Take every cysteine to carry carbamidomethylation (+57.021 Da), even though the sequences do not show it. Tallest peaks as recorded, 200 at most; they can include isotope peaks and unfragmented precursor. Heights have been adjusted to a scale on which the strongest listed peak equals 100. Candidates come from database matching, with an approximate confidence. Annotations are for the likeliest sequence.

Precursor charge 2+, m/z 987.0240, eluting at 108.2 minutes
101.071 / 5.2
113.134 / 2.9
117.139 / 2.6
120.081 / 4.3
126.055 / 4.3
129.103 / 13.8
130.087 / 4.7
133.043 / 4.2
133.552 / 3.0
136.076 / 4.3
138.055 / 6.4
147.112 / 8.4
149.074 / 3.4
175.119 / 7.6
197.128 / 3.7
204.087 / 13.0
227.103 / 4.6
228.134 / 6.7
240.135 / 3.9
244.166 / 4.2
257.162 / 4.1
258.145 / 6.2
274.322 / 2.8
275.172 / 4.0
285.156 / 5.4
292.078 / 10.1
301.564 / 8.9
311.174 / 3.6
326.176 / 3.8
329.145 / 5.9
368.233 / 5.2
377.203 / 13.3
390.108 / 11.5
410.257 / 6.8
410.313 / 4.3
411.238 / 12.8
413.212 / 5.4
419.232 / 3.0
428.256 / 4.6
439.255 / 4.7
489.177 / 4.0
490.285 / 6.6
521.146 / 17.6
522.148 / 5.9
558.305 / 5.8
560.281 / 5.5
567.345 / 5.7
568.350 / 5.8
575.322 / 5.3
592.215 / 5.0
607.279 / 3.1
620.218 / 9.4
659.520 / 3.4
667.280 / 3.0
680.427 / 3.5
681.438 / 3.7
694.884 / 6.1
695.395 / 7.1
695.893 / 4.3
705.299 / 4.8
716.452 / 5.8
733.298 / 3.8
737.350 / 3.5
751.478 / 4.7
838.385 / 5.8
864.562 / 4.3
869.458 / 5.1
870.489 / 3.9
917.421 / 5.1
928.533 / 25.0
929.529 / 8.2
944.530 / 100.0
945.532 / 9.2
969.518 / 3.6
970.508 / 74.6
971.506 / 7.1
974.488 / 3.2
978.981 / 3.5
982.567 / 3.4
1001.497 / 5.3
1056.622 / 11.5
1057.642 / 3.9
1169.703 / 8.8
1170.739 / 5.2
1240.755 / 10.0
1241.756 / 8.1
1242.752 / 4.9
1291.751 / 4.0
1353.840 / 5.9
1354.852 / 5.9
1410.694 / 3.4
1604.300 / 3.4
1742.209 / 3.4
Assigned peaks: 147.112 -> y1 +K | 377.203 -> y3 +TE | 490.285 -> y4 +I | 716.452 -> y6 +LI | 928.533 -> y8 +PD | 1056.622 -> y9 +K | 1169.703 -> y10 +L | 1240.755 -> y11 +A | 1353.840 -> y12 +I | 292.078 -> b2 +MC | 521.146 -> b4 +ND | 620.218 -> b5 +V | 733.298 -> b6 +I | 917.421 -> b8 +AL | 129.103 -> y1-H2O | 130.087 -> y1-NH3 | 258.145 -> y2-H2O | 329.145 -> int(NDV) | 390.108 -> int(CND) | 439.255 -> int(PDLI) | 489.177 -> int(CNDV) | 133.043 -> Imm-C(cam) | 522.148 -> b4 iso1 | 929.529 -> y8 iso1 | 1241.756 -> y11 iso1 | 1242.752 -> y11 iso2 | 1354.852 -> y12 iso1
Ranked matches:
* MCNDVIALKPDLIITEK (99%)
Mass error: -2.0 ppm; Explained intensity: 32%; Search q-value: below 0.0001; Observed mass: 1972.033 Da

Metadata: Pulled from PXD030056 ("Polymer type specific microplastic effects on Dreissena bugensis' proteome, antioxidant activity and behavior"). Species sampled: Dreissena rostriformis bugensis. The sample: material: digestive gland. Digestion was done with trypsin. Instrument = Q Exactive HF-X.